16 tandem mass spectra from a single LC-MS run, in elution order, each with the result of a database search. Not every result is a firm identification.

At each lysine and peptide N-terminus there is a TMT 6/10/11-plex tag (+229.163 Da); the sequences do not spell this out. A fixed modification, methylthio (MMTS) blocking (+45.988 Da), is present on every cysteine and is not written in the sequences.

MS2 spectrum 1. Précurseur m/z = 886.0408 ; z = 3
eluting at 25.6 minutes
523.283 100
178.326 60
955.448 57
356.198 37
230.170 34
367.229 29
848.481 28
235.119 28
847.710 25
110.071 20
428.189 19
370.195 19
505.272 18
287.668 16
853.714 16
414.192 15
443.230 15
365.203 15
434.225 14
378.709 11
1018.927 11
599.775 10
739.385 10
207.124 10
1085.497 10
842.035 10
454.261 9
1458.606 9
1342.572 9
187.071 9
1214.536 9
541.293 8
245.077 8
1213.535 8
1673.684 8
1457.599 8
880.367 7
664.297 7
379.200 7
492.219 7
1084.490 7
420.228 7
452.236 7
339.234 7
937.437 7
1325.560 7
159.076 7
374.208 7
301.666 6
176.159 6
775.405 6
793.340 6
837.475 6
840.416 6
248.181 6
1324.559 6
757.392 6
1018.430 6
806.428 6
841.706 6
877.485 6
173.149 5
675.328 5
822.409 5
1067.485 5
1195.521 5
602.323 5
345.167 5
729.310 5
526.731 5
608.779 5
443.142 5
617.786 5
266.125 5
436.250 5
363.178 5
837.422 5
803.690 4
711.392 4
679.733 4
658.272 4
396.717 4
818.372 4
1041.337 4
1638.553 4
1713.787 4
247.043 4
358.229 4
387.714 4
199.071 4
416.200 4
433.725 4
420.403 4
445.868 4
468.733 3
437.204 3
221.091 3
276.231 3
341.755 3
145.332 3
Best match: HSS(+79.97)PHQSEDEEEPRDGPLGED 98%
Ion assignments: 955.448 y9, 1084.490 y10, 1213.535 y11, 1342.572 y12, 1457.599 y13, 729.310 y13++, 1673.684 y15, 1018.430 y18++, 367.229 b1, 454.261 b2, 428.189 b5++, 492.219 b6++, 245.077 y2-H2O, 937.437 y9-H2O, 1195.521 y11-H2O, 1324.559 y12-H2O, 1325.560 y12-NH3, 436.250 b2-H2O, 523.283 b3-H3PO4, 757.392 b5-H3PO4, 379.200 b5-H3PO4++, 443.230 b6-H3PO4++, 526.731 b7-H2O++, 608.779 b9-H3PO4++, 339.234 a1, 880.367 parent-NH3+++, 363.178 int PHQ, 110.071 H immonium, 230.170 whole tag, 1018.927 y18++ 13C, 1214.536 y11 13C, 1458.606 y13 13C

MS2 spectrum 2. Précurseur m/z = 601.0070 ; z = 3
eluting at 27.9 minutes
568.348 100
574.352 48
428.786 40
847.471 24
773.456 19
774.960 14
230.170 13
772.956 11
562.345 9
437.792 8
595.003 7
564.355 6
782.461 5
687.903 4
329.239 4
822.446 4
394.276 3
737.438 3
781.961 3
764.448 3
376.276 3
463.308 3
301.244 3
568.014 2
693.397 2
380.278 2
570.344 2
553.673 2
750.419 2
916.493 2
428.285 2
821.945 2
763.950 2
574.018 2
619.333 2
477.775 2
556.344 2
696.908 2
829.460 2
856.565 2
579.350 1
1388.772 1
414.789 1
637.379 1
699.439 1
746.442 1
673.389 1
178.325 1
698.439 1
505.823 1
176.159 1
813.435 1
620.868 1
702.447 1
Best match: VTKS(+79.97)PGETSK 99%
Ion assignments: 376.276 y1, 463.308 y2, 564.355 y3, 693.397 y4, 750.419 y5, 847.471 y6, 329.239 b1, 394.276 b3++, 477.775 b4++, 619.333 b7++, 829.460 y6-H2O, 916.493 y7-H3PO4, 637.379 y8-H3PO4++, 687.903 y9-H3PO4++, 856.565 b4-H3PO4, 428.786 b4-H3PO4++, 505.823 b6-H3PO4++, 570.344 b7-H3PO4++, 620.868 b8-H3PO4++, 301.244 a1, 568.348 parent-H3PO4+++, 595.003 parent-H2O+++, 230.170 whole tag

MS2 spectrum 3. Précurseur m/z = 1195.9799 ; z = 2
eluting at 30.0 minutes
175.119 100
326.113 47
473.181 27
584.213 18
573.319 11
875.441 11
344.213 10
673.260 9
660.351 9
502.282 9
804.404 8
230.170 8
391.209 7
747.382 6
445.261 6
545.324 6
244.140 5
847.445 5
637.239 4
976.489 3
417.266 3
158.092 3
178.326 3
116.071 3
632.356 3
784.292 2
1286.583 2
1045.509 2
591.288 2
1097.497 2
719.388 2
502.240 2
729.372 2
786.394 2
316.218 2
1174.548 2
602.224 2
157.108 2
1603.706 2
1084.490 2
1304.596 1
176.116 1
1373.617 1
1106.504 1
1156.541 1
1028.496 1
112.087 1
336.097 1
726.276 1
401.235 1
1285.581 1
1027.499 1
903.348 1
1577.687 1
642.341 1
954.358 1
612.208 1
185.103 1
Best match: NTGASSGATS(+79.97)EESTEAEFCR as its M+2 isotope 60%; or NTGASSGATSEES(+79.97)TEAEFCR as its M+2 isotope 20%; or NTGASSGATSEEST(+79.97)EAEFCR as its M+2 isotope 10%
The site of the modification is ambiguous.
Ion assignments (top candidate): 175.119 y1, 344.213 b1, 445.261 b2, 502.282 b3, 573.319 b4, 660.351 b5, 747.382 b6, 804.404 b7, 875.441 b8, 976.489 b9, 157.108 y1-H2O, 158.092 y1-NH3, 642.341 b5-H2O, 729.372 b6-H2O, 786.394 b7-H2O, 1045.509 b10-H3PO4, 1174.548 b11-H3PO4, 316.218 a1, 417.266 a2, 545.324 a4, 632.356 a5, 719.388 a6, 847.445 a8, 112.087 R-NH3 immonium, 230.170 whole tag

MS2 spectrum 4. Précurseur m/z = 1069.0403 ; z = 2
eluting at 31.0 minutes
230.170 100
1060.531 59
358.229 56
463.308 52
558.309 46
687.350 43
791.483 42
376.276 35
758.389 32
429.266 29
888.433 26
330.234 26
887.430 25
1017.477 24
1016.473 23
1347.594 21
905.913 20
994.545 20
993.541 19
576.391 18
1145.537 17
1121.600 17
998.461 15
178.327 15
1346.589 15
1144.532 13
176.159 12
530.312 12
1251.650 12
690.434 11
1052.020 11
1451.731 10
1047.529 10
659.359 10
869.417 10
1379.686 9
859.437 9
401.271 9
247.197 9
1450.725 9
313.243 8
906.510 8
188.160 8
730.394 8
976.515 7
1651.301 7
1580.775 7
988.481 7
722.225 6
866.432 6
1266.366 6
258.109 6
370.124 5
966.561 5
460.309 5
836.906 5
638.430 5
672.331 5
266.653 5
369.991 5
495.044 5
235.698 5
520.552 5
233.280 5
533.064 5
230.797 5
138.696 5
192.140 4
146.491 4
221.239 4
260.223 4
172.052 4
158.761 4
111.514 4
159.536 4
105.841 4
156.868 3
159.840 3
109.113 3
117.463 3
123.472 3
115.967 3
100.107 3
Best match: QAEEAEEQSN(+0.98)TNLSK 99%
Ion assignments: 376.276 y1, 463.308 y2, 576.391 y3, 690.434 y4, 791.483 y5, 906.510 y6, 993.541 y7, 1121.600 y8, 1379.686 y10, 1450.725 y11, 358.229 b1, 429.266 b2, 558.309 b3, 687.350 b4, 758.389 b5, 887.430 b6, 1016.473 b7, 1144.532 b8, 1346.589 b10, 976.515 y7-NH3, 869.417 b6-H2O, 998.461 b7-H2O, 330.234 a1, 401.271 a2, 530.312 a3, 659.359 a4, 730.394 a5, 859.437 a6, 988.481 a7, 1060.531 parent-NH3++, 258.109 int EQ, 230.170 whole tag, 888.433 b6 13C, 994.545 y7 13C, 1017.477 b7 13C, 1145.537 b8 13C, 1347.594 b10 13C, 1451.731 y11 13C

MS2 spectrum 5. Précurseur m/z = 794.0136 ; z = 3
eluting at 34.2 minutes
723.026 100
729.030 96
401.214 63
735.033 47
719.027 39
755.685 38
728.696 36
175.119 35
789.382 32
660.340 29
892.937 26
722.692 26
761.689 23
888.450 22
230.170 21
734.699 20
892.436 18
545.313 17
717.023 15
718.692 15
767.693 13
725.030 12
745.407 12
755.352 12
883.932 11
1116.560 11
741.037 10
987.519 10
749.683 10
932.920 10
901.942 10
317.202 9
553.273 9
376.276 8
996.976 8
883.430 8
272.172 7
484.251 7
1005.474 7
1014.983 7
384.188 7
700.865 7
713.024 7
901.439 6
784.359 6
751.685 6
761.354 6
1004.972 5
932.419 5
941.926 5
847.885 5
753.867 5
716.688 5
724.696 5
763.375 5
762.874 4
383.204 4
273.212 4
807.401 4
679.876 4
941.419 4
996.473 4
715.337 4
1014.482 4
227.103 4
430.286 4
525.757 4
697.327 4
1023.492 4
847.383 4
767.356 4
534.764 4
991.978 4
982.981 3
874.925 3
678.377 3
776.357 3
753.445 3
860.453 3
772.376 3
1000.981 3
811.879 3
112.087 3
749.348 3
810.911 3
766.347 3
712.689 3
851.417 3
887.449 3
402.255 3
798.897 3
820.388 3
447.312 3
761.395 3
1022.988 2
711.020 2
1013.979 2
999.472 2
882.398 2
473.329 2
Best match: SIDDEVVEQRS(+79.97)GSS(+79.97)TPQ(+0.98)R 90%
Ion assignments: 175.119 y1, 401.214 y3, 317.202 b1, 430.286 b2, 545.313 b3, 660.340 b4, 789.382 b5, 888.450 b6, 987.519 b7, 1116.560 b8, 700.865 b10++, 784.359 b11++, 383.204 y3-H2O, 384.188 y3-NH3, 484.251 y4-H2O, 715.337 y7-H3PO4, 807.401 b13-H3PO4++, 847.383 b13-H2O++, 847.885 b13-NH3++, 941.419 b15-H3PO4++, 860.453 a6, 761.354 parent-H3PO4+++, 112.087 R-NH3 immonium, 230.170 whole tag, 941.926 b15-H3PO4++ 13C

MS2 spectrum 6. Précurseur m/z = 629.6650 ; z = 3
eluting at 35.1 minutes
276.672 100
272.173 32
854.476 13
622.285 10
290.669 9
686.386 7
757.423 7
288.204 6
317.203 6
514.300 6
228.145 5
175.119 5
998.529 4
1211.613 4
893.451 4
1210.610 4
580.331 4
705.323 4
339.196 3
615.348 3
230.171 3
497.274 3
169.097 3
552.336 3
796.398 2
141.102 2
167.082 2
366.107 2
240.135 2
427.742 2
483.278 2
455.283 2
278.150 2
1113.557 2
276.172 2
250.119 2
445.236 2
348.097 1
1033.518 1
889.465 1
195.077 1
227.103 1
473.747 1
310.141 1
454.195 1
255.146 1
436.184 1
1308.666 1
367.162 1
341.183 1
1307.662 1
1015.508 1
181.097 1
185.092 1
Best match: SPS(-18.01)PPPDGSPAATPEIR 85%
Ion assignments: 175.119 y1, 288.204 y2, 514.300 y4, 615.348 y5, 686.386 y6, 757.423 y7, 854.476 y8, 427.742 y8++, 998.529 y10, 1113.557 y11, 1210.610 y12, 1307.662 y13, 317.203 b1, 483.278 b3, 580.331 b4, 889.465 b7, 1033.518 b9, 497.274 y4-NH3, 1015.508 b9-H2O, 455.283 a3, 552.336 a4, 240.135 int PAA, 310.141 int PPD, 341.183 int PAAT, 367.162 int PPDG, 454.195 int PPDGS, 230.171 whole tag, 1211.613 y12 13C, 1308.666 y13 13C

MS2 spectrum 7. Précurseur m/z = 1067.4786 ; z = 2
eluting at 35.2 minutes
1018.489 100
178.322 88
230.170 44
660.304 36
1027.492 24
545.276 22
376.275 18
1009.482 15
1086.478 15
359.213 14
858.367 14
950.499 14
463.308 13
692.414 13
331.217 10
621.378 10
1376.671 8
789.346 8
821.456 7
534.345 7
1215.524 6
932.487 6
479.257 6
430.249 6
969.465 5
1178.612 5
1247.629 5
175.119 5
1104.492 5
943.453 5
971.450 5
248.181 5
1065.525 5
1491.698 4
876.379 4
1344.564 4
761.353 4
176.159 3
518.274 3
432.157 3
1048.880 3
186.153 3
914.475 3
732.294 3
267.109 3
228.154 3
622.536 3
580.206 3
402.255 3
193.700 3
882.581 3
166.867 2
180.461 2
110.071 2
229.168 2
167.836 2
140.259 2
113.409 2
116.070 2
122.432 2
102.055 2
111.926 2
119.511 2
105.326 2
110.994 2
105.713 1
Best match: EADDESLDEQ(+0.98)AS(+79.97)ASK 90%
Ion assignments: 376.275 y1, 463.308 y2, 534.345 y3, 359.213 b1, 430.249 b2, 545.276 b3, 660.304 b4, 789.346 b5, 876.379 b6, 1104.492 b8, 932.487 y7-H3PO4, 1247.629 y10-H3PO4, 1376.671 y11-H3PO4, 1491.698 y12-H3PO4, 858.367 b6-H2O, 971.450 b7-H2O, 1086.478 b8-H2O, 1215.524 b9-H2O, 1344.564 b10-H2O, 331.217 a1, 402.255 a2, 761.353 a5, 1018.489 parent-H3PO4++, 102.055 E immonium, 230.170 whole tag

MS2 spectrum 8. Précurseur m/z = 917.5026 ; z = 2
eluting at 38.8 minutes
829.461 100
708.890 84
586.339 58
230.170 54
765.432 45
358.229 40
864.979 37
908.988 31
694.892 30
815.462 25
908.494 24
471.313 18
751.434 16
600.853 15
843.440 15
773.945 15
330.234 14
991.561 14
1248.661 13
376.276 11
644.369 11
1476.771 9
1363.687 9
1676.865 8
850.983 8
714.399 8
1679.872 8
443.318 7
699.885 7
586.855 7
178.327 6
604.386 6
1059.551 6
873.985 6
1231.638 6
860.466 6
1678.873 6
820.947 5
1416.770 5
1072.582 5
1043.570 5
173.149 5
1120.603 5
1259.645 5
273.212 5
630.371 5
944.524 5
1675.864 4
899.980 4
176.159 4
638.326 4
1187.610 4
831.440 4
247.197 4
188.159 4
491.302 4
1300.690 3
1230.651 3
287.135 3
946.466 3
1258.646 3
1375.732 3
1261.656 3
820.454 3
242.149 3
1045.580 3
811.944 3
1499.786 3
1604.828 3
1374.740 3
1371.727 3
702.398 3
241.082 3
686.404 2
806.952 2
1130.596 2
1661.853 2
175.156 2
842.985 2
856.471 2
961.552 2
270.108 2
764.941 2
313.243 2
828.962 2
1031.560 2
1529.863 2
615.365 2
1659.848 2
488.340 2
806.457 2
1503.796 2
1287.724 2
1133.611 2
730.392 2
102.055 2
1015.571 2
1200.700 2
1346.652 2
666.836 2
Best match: QIDQEKSELQAS 99%
Ion assignments: 991.561 y7, 1120.603 y8, 1248.661 y9, 1363.687 y10, 1476.771 y11, 358.229 b1, 471.313 b2, 586.339 b3, 714.399 b4, 843.440 b5, 1200.700 b6, 600.853 b6++, 1287.724 b7, 644.369 b7++, 1416.770 b8, 708.890 b8++, 1529.863 b9, 765.432 b9++, 829.461 b10++, 864.979 b11++, 287.135 y3-H2O, 1230.651 y9-H2O, 1231.638 y9-NH3, 1346.652 y10-NH3, 699.885 b8-H2O++, 820.454 b10-H2O++, 820.947 b10-NH3++, 856.471 b11-NH3++, 330.234 a1, 443.318 a2, 686.404 a4, 908.494 parent-H2O++, 908.988 parent-NH3++, 242.149 int LQ, 615.365 int QEK, 702.398 int QEKS, 730.392 int DQEK, 102.055 E immonium, 230.170 whole tag

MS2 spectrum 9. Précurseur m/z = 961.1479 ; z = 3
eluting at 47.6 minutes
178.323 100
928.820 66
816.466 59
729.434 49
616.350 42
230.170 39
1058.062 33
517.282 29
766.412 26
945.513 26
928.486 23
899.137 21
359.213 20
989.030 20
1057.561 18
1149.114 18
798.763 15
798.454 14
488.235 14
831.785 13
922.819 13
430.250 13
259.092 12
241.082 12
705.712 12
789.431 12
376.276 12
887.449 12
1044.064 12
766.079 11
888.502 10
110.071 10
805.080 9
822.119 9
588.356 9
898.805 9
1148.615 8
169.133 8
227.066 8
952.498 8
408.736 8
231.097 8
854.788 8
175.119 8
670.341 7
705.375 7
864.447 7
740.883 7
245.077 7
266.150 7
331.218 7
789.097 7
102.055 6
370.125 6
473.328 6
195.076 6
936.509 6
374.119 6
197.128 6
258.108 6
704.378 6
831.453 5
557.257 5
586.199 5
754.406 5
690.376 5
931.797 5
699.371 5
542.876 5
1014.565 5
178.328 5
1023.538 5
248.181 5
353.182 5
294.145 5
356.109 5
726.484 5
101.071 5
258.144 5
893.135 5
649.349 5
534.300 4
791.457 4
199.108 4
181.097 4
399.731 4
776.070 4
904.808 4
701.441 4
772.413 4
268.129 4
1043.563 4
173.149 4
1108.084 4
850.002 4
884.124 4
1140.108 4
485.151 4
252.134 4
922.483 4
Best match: EASVLSPTATSSGKDSHIS(+79.97)PVSDA 99%
Ion assignments: 488.235 y5, 359.213 b1, 430.250 b2, 517.282 b3, 616.350 b4, 729.434 b5, 816.466 b6, 1014.565 b8, 945.513 b15++, 989.030 b16++, 1057.561 b17++, 557.257 y6-H3PO4, 670.341 y7-H3PO4, 798.454 b6-H2O, 936.509 b15-H2O++, 1148.615 b19-H3PO4++, 331.218 a1, 588.356 a4, 701.441 a5, 928.486 parent-H3PO4+++, 258.144 int ASV, 102.055 E immonium, 110.071 H immonium, 230.170 whole tag, 928.820 parent-H3PO4+++ 13C, 1058.062 b17++ 13C, 1149.114 b19-H3PO4++ 13C

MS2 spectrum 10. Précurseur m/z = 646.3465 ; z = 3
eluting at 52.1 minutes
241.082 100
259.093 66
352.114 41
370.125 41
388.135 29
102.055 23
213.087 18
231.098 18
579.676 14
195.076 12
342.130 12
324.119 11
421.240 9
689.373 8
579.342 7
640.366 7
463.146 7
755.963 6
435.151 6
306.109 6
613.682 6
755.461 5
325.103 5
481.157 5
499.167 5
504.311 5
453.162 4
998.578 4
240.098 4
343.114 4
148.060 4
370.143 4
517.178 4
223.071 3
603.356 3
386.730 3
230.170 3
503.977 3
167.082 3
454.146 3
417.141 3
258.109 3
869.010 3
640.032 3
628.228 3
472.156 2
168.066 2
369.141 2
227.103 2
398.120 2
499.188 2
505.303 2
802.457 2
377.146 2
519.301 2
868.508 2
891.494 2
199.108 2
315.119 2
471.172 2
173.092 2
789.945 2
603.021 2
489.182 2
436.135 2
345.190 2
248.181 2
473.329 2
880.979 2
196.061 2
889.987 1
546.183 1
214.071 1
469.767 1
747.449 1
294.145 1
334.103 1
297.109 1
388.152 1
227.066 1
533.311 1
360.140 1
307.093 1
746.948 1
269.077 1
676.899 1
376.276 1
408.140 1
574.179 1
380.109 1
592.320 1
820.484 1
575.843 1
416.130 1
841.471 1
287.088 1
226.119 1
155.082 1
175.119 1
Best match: not identified

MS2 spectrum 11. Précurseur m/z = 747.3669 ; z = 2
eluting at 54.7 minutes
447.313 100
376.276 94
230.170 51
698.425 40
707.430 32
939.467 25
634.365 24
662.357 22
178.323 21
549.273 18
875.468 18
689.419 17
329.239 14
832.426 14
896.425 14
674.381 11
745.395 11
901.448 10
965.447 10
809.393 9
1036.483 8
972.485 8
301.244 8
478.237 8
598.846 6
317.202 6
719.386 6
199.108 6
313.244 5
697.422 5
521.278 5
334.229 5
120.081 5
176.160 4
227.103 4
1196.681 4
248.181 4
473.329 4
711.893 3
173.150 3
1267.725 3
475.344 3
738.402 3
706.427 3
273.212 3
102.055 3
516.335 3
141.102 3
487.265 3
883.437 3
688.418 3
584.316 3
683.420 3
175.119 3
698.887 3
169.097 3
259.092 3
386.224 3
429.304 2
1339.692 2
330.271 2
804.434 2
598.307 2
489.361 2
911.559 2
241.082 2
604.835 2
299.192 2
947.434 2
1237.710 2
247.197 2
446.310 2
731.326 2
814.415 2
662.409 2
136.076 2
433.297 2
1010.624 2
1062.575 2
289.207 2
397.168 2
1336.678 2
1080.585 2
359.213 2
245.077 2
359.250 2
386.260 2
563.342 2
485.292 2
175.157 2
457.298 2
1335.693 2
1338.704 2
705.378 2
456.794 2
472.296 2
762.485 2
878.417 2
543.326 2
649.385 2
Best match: VCALM(+15.99)SCAK as its M+2 isotope 99%
Ion assignments: 376.276 y1, 447.313 y2, 329.239 b1, 478.237 b2, 549.273 b3, 662.357 b4, 809.393 b5, 896.425 b6, 359.250 y1-NH3, 429.304 y2-H2O, 745.395 b5-CH4SO, 832.426 b6-CH4SO, 878.417 b6-H2O, 301.244 a1, 521.278 a3, 634.365 a4, 230.170 whole tag

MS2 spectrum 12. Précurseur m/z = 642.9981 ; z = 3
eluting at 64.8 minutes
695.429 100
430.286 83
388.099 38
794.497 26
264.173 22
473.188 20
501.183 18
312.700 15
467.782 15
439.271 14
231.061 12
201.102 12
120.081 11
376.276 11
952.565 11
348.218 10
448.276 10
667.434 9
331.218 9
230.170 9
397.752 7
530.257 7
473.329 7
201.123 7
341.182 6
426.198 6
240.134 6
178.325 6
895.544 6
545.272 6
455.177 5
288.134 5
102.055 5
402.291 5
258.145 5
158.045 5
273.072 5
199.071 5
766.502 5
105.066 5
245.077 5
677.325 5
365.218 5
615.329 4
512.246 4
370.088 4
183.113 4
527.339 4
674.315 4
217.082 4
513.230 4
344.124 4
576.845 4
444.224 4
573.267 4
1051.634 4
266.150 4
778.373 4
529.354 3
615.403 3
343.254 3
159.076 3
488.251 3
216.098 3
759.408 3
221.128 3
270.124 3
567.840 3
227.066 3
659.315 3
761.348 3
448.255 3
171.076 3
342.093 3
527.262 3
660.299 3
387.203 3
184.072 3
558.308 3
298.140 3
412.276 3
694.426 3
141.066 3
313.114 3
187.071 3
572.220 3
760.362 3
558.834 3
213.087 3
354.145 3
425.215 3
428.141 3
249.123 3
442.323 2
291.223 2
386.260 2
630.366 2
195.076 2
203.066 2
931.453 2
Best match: TVPPAVTGVTFLS(+79.97)GGQS 90%; or TVPPAVTGVT(+79.97)FLSGGQS 5%
The site of the modification is ambiguous.
Ion assignments (top candidate): 331.218 b1, 430.286 b2, 527.339 b3, 695.429 b5, 794.497 b6, 895.544 b7, 952.565 b8, 1051.634 b9, 216.098 y2-H2O, 217.082 y2-NH3, 530.257 y6-H3PO4, 677.325 y7-H3PO4, 778.373 y8-H3PO4, 412.276 b2-H2O, 402.291 a2, 667.434 a5, 766.502 a6, 240.134 int VTG-H2O, 258.145 int VTG, 266.150 int PPA, 365.218 int VPPA, 120.081 F immonium, 230.170 whole tag

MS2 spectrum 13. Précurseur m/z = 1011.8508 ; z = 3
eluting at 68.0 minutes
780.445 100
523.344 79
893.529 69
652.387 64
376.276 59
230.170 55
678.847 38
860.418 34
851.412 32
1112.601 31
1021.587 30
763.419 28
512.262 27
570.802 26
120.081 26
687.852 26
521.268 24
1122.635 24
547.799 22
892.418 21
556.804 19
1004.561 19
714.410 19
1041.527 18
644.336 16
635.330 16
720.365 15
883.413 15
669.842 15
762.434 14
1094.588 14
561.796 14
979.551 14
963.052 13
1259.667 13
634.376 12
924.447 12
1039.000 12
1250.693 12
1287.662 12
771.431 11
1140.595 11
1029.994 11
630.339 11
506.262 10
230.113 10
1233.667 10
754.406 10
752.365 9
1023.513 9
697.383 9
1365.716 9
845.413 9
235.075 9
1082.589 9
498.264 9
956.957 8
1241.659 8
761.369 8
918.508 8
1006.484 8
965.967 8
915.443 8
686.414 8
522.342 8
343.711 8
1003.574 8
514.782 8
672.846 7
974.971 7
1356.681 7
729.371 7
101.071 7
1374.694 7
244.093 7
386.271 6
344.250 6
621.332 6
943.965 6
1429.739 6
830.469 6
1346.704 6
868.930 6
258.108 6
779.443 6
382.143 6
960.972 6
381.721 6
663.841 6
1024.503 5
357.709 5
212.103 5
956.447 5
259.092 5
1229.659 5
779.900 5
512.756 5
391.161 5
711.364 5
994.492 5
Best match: RAGAEGS(-18.01)SNVFSM(+15.99)FDQTQIQEFK 45%; or RAGAEGSS(-18.01)NVFSM(+15.99)FDQTQIQEFK 45%
The site of the modification is ambiguous.
Ion assignments (top candidate): 376.276 y1, 523.344 y2, 652.387 y3, 780.445 y4, 893.529 y5, 1021.587 y6, 1122.635 y7, 1250.693 y8, 1365.716 y9, 386.271 b1, 714.410 b5, 357.709 b5++, 771.431 b6, 1041.527 b9, 521.268 b9++, 1140.595 b10, 570.802 b10++, 1287.662 b11, 644.336 b11++, 1374.694 b12, 687.852 b12++, 761.369 b13++, 892.418 b15++, 956.447 b16++, 634.376 y3-H2O, 762.434 y4-H2O, 763.419 y4-NH3, 381.721 y4-H2O++, 1003.574 y6-H2O, 1004.561 y6-NH3, 1233.667 y8-NH3, 697.383 b5-NH3, 754.406 b6-NH3, 1023.513 b9-H2O, 1024.503 b9-NH3, 512.262 b9-H2O++, 512.756 b9-NH3++, 561.796 b10-H2O++, 635.330 b11-H2O++, 1356.681 b12-H2O, 678.847 b12-H2O++, 752.365 b13-H2O++, 883.413 b15-H2O++, 686.414 a5, 1112.601 a10, 1259.667 a11, 1346.704 a12, 212.103 int QT-H2O, 230.113 int QT, 235.075 int SM(+15.99), 244.093 int DQ, 258.108 int QE, 382.143 int FSM(+15.99), 391.161 int FDQ, 101.071 Q immonium, 120.081 F immonium, 230.170 whole tag, 956.957 b16++ 13C

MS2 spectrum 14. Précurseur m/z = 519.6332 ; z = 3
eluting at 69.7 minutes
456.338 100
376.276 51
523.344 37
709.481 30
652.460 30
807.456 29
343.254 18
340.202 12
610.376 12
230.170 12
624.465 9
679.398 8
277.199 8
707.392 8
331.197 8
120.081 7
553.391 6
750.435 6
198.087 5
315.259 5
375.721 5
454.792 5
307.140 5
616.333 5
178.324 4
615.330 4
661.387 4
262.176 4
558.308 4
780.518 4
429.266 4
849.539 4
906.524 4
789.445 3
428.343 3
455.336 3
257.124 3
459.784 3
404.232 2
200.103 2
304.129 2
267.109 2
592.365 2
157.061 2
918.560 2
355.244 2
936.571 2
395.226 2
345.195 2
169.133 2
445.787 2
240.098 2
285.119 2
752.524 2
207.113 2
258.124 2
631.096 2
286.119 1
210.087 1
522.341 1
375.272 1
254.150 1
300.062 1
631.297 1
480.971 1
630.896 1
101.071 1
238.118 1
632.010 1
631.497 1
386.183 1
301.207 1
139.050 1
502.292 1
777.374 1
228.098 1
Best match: ILPVGAS(+79.97)SFK 95%
Ion assignments: 376.276 y1, 523.344 y2, 262.176 y2++, 610.376 y3, 777.374 y4, 343.254 b1, 456.338 b2, 553.391 b3, 652.460 b4, 709.481 b5, 780.518 b6, 592.365 y3-H2O, 679.398 y4-H3PO4, 340.202 y4-H3PO4++, 750.435 y5-H3PO4, 375.721 y5-H3PO4++, 807.456 y6-H3PO4, 404.232 y6-H3PO4++, 906.524 y7-H3PO4, 502.292 y8-H3PO4++, 849.539 b7-H3PO4, 936.571 b8-H3PO4, 315.259 a1, 428.343 a2, 624.465 a4, 752.524 a6, 254.150 int PVG, 120.081 F immonium, 230.170 whole tag

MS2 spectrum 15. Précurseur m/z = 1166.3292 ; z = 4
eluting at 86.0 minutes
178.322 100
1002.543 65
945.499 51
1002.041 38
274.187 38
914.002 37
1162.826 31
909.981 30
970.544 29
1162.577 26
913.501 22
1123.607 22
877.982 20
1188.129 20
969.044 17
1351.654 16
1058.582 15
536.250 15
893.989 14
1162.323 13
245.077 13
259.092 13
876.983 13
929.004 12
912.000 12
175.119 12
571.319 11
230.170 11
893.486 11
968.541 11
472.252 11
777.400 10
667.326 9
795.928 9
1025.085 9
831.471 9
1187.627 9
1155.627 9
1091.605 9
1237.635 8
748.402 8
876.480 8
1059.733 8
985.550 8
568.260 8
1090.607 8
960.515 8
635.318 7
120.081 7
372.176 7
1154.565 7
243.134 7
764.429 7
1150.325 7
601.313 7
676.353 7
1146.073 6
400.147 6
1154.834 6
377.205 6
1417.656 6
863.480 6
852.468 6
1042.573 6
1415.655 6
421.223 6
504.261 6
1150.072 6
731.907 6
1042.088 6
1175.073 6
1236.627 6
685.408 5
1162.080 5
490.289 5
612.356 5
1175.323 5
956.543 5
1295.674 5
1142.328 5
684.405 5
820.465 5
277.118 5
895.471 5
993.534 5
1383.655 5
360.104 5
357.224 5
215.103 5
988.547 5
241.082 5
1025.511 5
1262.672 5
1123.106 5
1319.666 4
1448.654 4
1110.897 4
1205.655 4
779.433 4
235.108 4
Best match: M(+15.99)LGQ(+0.98)TPTKEELDAIIEEVDEDGSGTIDFEEFLVMMVR 85%
Ion assignments: 175.119 y1, 274.187 y2, 377.205 b1, 490.289 b2, 676.353 b4, 777.400 b5, 795.928 b10++, 852.468 b11++, 909.981 b12++, 945.499 b13++, 1002.041 b14++, 1058.582 b15++, 1123.106 b16++, 1187.627 b17++, 504.261 y8-NH3++, 612.356 b4-CH4SO, 993.534 b14-NH3++, 1150.325 parent-CH4SO++++, 360.104 int DED, 372.176 int EEL, 685.408 int PTKE, 120.081 F immonium, 230.170 whole tag, 1002.543 b14++ 13C, 1188.129 b17++ 13C

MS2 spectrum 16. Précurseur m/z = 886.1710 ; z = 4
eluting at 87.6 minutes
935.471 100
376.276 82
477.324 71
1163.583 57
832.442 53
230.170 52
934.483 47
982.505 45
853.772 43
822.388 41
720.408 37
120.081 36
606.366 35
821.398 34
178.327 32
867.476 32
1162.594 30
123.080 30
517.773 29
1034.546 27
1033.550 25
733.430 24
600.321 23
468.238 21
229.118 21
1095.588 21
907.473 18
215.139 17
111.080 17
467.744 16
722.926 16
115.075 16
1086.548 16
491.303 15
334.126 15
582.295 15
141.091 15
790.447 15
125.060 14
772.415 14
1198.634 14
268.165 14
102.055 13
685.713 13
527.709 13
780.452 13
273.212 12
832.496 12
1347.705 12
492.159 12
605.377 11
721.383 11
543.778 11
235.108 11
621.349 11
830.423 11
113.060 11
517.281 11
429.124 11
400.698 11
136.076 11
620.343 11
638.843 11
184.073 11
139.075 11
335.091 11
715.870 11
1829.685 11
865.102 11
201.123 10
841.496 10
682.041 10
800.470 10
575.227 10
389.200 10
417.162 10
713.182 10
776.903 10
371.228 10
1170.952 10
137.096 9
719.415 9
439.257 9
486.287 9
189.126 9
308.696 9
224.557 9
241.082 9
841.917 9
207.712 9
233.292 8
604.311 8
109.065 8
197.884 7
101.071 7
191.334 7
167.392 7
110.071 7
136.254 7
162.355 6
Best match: AGQ(+0.98)YDGLVELATICALCNDSSLDFNETK 30%; or AGQYDGLVELATICALCNDSSLDFNETK as its M+1 isotope 5%
The extra dalton could be deamidation or an isotope peak.
Ion assignments (top candidate): 376.276 y1, 477.324 y2, 606.366 y3, 720.408 y4, 867.476 y5, 982.505 y6, 1095.588 y7, 822.388 b6, 935.471 b7, 1034.546 b8, 1163.583 b9, 1347.705 b11, 273.212 a1, 907.473 a7, 334.126 int ICA, 492.159 int LCND, 102.055 E immonium, 120.081 F immonium, 136.076 Y immonium, 230.170 whole tag

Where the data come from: Source species: Mus musculus. Recorded for this sample: strain: C57BL/6J; material: quadriceps muscle; extract: TiO2 phosphopeptide enrichment (acetyl-lysine flow-through); sex: male; mixed groups: young, aged, aged + Corylin, pooled reference. For digestion, trypsin was used. Instrument: Orbitrap Fusion Lumos.